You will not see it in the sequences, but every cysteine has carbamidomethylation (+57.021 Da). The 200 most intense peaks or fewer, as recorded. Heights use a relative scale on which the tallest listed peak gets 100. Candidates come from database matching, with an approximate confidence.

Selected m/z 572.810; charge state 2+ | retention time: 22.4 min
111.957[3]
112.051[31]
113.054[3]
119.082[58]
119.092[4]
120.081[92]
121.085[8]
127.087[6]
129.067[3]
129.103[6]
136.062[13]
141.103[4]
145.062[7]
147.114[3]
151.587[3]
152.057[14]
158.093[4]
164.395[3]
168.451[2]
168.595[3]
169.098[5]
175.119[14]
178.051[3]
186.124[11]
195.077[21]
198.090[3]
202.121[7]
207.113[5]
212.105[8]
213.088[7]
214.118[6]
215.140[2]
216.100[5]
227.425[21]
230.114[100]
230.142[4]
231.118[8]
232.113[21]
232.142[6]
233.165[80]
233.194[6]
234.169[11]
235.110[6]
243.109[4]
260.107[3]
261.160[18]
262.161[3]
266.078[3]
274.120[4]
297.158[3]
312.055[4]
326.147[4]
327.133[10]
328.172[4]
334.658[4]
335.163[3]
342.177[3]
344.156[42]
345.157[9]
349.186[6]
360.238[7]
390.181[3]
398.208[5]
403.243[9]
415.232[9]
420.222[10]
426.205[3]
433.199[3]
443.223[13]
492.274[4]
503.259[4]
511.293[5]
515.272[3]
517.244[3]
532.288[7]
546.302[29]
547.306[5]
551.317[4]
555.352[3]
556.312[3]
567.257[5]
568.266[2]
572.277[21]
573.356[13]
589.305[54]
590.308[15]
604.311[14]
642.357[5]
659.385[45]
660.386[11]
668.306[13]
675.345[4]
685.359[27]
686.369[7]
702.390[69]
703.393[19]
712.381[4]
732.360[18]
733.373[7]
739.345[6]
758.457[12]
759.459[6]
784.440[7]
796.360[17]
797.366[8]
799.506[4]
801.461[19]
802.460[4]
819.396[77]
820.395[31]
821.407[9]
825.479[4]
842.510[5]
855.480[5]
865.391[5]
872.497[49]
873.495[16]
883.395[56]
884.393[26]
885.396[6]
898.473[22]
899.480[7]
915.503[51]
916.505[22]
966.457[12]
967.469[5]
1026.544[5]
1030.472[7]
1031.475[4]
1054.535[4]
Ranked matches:
  TQNVLGEK(carb)GR 90%
Calculated mass: 1143.5996 Da; Cleavages seen: 8 of 9; Protein's organism: Homo sapiens; Observed mass: 1143.605 Da; Residues whose order the peaks leave open: T1-Q2
What each peak is: 175.119 y(1) +R | 232.142 y(2) +G | 403.243 y(3) +K(carb) | 532.288 y(4) +E | 589.305 y(5) +G | 702.390 y(6) +L | 801.461 y(7) +V | 915.503 y(8) +N | 230.114 b(2) +TQ | 344.156 b(3) +N | 443.223 b(4) +V | 556.312 b(5) +L | 158.093 y(1)-NH3 | 685.359 y(6)-NH3 | 784.440 y(7)-NH3 | 898.473 y(8)-NH3 | 1026.544 y(9)-NH3 | 212.105 b(2)-H2O | 213.088 b(2)-NH3 | 326.147 b(3)-H2O | 327.133 b(3)-NH3 | 426.205 b(4)-NH3 | 202.121 a(2) | 415.232 a(4) | 342.177 internal QNV | 231.118 b(2) isotope | 345.157 b(3) isotope | 590.308 y(5) isotope | 703.393 y(6) isotope | 802.460 y(7) isotope | 899.480 y(8)-NH3 isotope | 916.505 y(8) isotope

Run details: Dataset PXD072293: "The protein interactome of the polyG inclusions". Derived from Homo sapiens. The study identifies proteins associated with polyG intranuclear inclusions, relevant to neuronal intranuclear inclusion disease. HEK293T cells expressing nuclear-localized polyG–EGFP were lysed and the inclusions were purified by differential centrifugation and high-salt and sarcosyl washes, then analysed by proteomics. Sample details: strain: HEK293T; material: cells; genotype: nuclear polyG-EGFP overexpression; treatment: transfection with polyG-EGFP plasmid; time: 48 hours post transfection; extract: purified sarcosyl-insoluble inclusion fraction. Proteolysis: trypsin. Instrument: timsTOF Pro; fragmentation: HCD.